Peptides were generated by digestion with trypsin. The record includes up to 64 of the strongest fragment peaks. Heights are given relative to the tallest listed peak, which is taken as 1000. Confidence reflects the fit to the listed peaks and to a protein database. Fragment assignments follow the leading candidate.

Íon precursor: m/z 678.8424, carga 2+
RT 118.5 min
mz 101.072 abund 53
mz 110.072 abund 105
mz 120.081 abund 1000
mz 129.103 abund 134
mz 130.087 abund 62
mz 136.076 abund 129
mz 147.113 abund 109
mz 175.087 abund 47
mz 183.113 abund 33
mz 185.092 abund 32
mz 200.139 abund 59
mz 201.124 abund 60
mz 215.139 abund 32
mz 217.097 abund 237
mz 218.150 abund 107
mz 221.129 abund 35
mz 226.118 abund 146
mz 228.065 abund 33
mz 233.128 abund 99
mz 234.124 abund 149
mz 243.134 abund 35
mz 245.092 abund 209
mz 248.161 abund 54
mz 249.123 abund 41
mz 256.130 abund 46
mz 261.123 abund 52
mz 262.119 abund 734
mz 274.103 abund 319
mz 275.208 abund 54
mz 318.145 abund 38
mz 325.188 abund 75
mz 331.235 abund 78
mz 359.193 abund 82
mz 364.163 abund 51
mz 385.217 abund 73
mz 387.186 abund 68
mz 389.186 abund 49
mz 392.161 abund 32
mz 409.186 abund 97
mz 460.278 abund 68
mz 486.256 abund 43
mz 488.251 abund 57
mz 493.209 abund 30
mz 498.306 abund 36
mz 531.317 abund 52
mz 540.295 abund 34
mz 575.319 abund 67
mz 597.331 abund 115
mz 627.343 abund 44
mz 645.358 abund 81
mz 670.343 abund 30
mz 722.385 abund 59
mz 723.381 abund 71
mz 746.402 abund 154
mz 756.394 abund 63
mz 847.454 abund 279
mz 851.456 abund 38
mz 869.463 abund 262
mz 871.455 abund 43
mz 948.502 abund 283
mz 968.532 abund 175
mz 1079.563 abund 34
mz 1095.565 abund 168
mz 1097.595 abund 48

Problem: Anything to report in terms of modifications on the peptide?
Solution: Nope.

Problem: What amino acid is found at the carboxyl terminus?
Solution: K = lysine.

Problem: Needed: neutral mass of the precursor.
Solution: 1355.670 Da = 2 × (m/z − 1.00728).

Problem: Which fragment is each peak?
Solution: immonium F = 120.081 | b2 = 262.119 | y9 = 948.502 | y8 = 847.454 | b2-NH3 = 245.092 | y10 = 1095.565 | y7 = 746.402 | a2 = 234.124 | y1-H2O = 129.103 | y1 = 147.113 | y2 = 218.150 | b3 = 409.186 | y6 = 645.358 | y3 = 331.235 | y4 = 460.278 | y1-NH3 = 130.087 | y2-NH3 = 201.124 | y2-H2O = 200.139 | y5 = 531.317 | y6-H2O = 627.343 | int. FT = 249.123 | int. FT-CO = 221.129 | int. EI = 243.134 | int. EI-CO = 215.139 | b3-NH3 = 392.161 | b4-NH3 = 493.209

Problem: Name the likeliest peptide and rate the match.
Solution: FNFTTTNAEIAK
ID confidence: very strong

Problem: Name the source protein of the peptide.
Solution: Flagellar motor switch protein FliN (BB468_01435, A0AB36S2R7, Helicobacter pylori), residues 119 to 130.

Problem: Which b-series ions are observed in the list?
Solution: b2 and b3.

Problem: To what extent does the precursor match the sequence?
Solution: The computed m/z is 678.8433; the error is therefore -1.4 ppm.

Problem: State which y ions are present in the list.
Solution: y1, y2, y3, y4, y5, y6, y7, y8, y9 and y10.